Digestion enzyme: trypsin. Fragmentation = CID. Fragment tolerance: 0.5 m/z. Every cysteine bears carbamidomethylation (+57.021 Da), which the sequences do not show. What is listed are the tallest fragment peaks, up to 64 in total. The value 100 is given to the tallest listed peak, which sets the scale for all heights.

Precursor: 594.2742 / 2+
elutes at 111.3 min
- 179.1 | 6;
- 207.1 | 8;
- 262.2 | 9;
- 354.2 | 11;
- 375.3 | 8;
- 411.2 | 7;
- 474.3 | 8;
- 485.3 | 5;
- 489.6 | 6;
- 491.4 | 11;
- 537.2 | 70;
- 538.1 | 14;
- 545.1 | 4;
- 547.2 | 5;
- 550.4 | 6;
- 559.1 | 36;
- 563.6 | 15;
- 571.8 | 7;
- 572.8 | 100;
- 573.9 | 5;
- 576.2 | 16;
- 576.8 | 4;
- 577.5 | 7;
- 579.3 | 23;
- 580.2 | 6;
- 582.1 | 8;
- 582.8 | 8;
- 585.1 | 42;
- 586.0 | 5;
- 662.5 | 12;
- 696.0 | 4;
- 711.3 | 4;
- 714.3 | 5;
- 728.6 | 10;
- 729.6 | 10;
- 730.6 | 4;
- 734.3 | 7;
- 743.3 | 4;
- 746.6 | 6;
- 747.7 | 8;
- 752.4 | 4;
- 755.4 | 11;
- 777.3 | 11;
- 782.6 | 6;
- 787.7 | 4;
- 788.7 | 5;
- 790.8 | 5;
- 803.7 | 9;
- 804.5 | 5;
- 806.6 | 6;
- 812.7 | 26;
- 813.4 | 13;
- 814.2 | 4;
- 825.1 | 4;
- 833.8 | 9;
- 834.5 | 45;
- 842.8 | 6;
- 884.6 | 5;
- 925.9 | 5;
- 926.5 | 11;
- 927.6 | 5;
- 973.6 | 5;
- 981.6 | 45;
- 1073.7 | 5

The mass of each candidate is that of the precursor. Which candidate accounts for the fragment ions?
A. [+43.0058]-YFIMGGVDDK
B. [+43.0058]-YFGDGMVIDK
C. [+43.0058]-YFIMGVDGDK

It's B: [+43.0058]-YFGDGMVIDK.

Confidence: 0.85
Matched peaks: 981.6 = y9, 834.5 = y8, 585.1 = p-H2O++, 813.4 = b7, 662.5 = y6, 491.4 = y9++, 354.2 = b2, 926.5 = b8, 777.3 = y7, 262.2 = y2, 207.1 = b1, 474.3 = y4, 375.3 = y3, 411.2 = b3, 179.1 = a1, 714.3 = b6, 927.6 = b8 isotope